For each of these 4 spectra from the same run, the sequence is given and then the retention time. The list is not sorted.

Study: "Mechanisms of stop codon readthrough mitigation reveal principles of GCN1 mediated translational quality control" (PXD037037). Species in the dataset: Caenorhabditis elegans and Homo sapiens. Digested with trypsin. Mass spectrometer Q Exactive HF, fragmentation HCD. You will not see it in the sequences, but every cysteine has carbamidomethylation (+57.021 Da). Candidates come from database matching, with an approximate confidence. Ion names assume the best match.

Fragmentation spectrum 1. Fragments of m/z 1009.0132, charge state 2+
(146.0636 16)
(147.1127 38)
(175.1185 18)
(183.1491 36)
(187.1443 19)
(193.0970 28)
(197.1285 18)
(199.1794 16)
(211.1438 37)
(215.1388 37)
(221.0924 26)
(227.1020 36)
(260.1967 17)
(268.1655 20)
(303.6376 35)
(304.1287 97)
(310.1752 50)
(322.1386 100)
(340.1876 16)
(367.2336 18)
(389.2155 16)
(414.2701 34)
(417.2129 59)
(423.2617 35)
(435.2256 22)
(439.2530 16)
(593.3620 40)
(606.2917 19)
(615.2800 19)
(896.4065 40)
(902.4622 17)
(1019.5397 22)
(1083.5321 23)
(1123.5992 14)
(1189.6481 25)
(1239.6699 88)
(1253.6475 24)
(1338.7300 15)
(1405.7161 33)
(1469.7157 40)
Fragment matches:
| m/z | ion |
|---|---|
| 147.1127 | y1 +K |
| 310.1752 | y2 +Y |
| 423.2617 | y3 +I |
| 593.3620 | y5 +GI |
| 1083.5321 | y9 |
| 1253.6475 | y11 +GI |
| 1469.7157 | y13 +SE |
| 221.0924 | b2 +GY |
| 322.1386 | b3 +T |
| 435.2256 | b4 +L |
| 1019.5397 | y9-CH4SO |
| 1189.6481 | y11-CH4SO |
| 1405.7161 | y13-CH4SO |
| 304.1287 | b3-H2O |
| 417.2129 | b4-H2O |
| 193.0970 | a2 |
| 187.1443 | internal-TL-CO |
| 197.1285 | internal-TL-H2O |
| 215.1388 | internal-TL |
Possible sequences:
- GYTLLSEGIDEM(+15.99)VGIIYK, very high
Eluted at 106.6 min

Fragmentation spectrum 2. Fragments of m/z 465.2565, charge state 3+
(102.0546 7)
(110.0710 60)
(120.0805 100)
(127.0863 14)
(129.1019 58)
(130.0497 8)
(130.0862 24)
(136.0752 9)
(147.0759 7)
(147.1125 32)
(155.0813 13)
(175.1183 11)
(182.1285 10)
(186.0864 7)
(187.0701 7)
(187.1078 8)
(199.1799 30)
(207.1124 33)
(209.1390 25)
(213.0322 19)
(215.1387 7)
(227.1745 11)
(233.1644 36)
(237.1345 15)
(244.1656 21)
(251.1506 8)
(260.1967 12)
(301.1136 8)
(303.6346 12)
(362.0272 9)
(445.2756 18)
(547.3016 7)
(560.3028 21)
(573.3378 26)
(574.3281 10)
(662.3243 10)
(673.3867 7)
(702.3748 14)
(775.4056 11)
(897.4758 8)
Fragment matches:
| m/z | ion |
|---|---|
| 147.1125 | y1 +K |
| 260.1967 | y2 +I |
| 445.2756 | y4 +AN |
| 560.3028 | y5 +N(+0.98) |
| 673.3867 | y6 +L |
| 897.4758 | y8 +SH |
| 129.1019 | y1-H2O |
| 130.0862 | y1-NH3 |
| 233.1644 | a2 |
| 186.0864 | internal-AN |
| 187.0701 | internal-N(+0.98)A |
| 187.1078 | internal-VS |
| 209.1390 | internal-HV-CO |
| 237.1345 | internal-HV |
| 251.1506 | internal-IH |
| 301.1136 | internal-N(+0.98)AN |
| 110.0710 | imm H |
| 120.0805 | imm F |
Possible sequences:
- FIHVSHLN(+0.98)ANIK, high
Eluted at 46.1 min

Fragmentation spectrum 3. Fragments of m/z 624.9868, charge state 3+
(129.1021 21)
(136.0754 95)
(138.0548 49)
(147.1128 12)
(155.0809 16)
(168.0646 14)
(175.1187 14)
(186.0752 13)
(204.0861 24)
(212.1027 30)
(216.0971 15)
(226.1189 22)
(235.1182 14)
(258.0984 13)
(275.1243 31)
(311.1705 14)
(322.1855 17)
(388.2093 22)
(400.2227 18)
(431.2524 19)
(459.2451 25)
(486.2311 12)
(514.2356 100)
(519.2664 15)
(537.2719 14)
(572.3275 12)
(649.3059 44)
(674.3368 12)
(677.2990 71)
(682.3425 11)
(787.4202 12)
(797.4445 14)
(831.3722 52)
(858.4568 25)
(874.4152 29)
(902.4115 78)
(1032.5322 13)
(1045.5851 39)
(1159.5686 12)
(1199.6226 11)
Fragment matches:
| m/z | ion |
|---|---|
| 400.2227 | y4 |
| 537.2719 | y5 +H |
| 674.3368 | y6 +H |
| 787.4202 | y7 +I |
| 858.4568 | y8 +A |
| 514.2356 | b4 |
| 677.2990 | b5 +Y |
| 831.3722 | b7 +PG |
| 902.4115 | b8 +A |
| 1199.6226 | b11 +IAI |
| 649.3059 | a5 |
| 874.4152 | a8 |
| 155.0809 | internal-PG |
| 212.1027 | internal-PN |
| 226.1189 | internal-PGA |
| 235.1182 | internal-HP |
| 275.1243 | internal-HH |
| 311.1705 | internal-PNV |
| 322.1855 | internal-AIH |
| 388.2093 | internal-IHH |
| 459.2451 | internal-AIHH |
| 136.0754 | imm Y |
Possible sequences:
- RDQNYPGAIAIHHPNVA, very high
Eluted at 45.4 min

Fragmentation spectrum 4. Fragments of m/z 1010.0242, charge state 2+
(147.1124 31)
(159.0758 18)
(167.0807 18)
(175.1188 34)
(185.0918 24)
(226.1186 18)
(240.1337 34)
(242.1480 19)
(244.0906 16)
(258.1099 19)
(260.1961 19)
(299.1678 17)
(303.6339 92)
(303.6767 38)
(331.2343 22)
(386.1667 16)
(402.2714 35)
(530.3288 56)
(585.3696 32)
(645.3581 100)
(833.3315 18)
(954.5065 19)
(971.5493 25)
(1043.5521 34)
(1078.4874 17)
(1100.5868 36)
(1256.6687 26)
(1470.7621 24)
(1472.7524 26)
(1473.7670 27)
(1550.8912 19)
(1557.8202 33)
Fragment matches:
| m/z | ion |
|---|---|
| 147.1124 | y1 +K |
| 260.1961 | y2 +L |
| 331.2343 | y3 +A |
| 402.2714 | y4 +A |
| 530.3288 | y5 +Q |
| 645.3581 | y6 +N(+0.98) |
| 971.5493 | y9 +NLV |
| 1100.5868 | y10 +E |
| 1470.7621 | y14 |
| 1557.8202 | y15 +S |
| 159.0758 | b2 +GT |
| 954.5065 | y9-NH3 |
| 240.1337 | b3-H2O |
| 244.0906 | internal-EN |
| 258.1099 | internal-GAE |
| 386.1667 | internal-N(+0.98)QAA |
Possible sequences:
- GTVGFSGAELENLVN(+0.98)QAALK, high
Eluted at 102.1 min